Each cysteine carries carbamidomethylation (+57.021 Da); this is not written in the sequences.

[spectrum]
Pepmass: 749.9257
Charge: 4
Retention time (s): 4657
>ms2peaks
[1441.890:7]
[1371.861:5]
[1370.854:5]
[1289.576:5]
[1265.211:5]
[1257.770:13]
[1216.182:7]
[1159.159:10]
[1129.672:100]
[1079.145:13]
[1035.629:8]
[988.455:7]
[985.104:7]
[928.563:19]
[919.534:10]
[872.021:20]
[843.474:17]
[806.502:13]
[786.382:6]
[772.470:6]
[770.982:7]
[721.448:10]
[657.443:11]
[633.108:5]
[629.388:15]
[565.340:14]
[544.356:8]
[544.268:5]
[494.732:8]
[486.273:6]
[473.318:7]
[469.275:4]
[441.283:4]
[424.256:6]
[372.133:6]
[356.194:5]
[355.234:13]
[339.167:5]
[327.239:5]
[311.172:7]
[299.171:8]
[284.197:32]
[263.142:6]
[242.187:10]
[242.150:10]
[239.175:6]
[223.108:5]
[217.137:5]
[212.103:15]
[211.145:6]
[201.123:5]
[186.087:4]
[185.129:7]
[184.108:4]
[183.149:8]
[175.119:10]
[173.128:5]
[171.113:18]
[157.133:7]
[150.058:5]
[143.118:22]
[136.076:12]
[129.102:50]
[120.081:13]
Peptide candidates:
1) GIIANPNCSTIIMAVALKPIFDLAGIKR (prob. 0.99)
Precursor error: +0.7 ppm | Bonds covered: 23 of 27 | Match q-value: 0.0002 | Observed mass: 2995.674 Da | Order taken from the database: G1-I2, P19-I20, G25-K27
Fragment assignments:
immonium F 120.081
a2 143.118
IA-CO internal 157.133
b2 171.113
y1 175.119
PI-CO internal 183.149
NP-CO internal 184.108
IA internal 185.129
AN internal 186.087
PI internal 211.145
NP internal 212.103
AVA internal 242.150
LK internal 242.187
b3 284.197
IAN internal 299.171
a4 327.239
b4 355.234
PNC internal 372.133
a5 441.283
b5 469.275
y4 473.318
y5 544.356
y10²⁺ 565.340
y11²⁺ 629.388
y6 657.443
y13²⁺ 721.448
y14²⁺ 770.982
y7 772.470
y15²⁺ 806.502
y23³⁺ 843.474
y16²⁺ 872.021
y8 919.534
y17²⁺ 928.563
y18²⁺ 985.104
y19²⁺ 1035.629
y20²⁺ 1079.145
y10 1129.672
y21²⁺ 1159.159
y22²⁺ 1216.182
y11 1257.770
y12 1370.854
y12 isotope 1371.861
y13 1441.890

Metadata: The protease here was trypsin. Measured on Orbitrap Exploris 480 (HCD).